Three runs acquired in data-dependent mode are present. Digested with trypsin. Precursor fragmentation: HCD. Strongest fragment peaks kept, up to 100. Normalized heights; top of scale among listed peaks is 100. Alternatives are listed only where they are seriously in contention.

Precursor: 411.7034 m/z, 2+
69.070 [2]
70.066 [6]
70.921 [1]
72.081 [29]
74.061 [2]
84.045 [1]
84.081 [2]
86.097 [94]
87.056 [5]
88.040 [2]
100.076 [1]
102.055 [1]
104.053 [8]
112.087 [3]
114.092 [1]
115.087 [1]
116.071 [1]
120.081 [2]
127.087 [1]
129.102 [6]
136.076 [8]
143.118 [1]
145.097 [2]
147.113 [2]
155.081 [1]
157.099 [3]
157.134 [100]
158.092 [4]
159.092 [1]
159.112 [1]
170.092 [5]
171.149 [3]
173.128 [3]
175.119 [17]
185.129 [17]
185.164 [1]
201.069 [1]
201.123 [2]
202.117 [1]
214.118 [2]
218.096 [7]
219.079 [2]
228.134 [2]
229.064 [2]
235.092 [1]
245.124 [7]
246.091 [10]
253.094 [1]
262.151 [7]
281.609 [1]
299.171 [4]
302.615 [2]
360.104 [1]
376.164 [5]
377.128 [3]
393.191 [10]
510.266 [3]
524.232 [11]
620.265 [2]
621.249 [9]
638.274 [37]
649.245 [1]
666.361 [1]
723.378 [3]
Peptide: AINMMSR - 98%
PTMs: none
Chemical formula: C32H59N11O10S2
Theoretical neutral mass: 821.3888 Da
Bond coverage: 5 of 6
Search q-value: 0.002
Neutral mass: 821.392 Da
Order not shown by the fragments: A1-I2
Peak labels: a2+ = 157.134 | Imm-L/I = 86.097 | y5+ = 638.274 | b2+ = 185.129 | y1+ = 175.119 | y4+ = 524.232 | y3+ = 393.191 | internal-NM = 246.091 | y5-NH3+ = 621.249 | Imm-M = 104.053 | y2+ = 262.151 | internal-NM-CO = 218.096 | y2-NH3+ = 245.124 | Imm-N = 87.056 | y3-NH3+ = 376.164 | b3+ = 299.171 | y1-NH3+ = 158.092 | internal-NMM = 377.128 | Imm-R-NH3 = 112.087 | internal-IN = 228.134 | internal-MS = 219.079 | y5-H2O+ = 620.265 | internal-MS-H2O = 201.069
Probable second peptide in the scan: VGGVATYR, charge 2, m/z 411.73; its peaks: b2+ = 157.099 | b3+ = 214.118 | y4+ = 510.266 | y6+ = 666.361 | y7+ = 723.378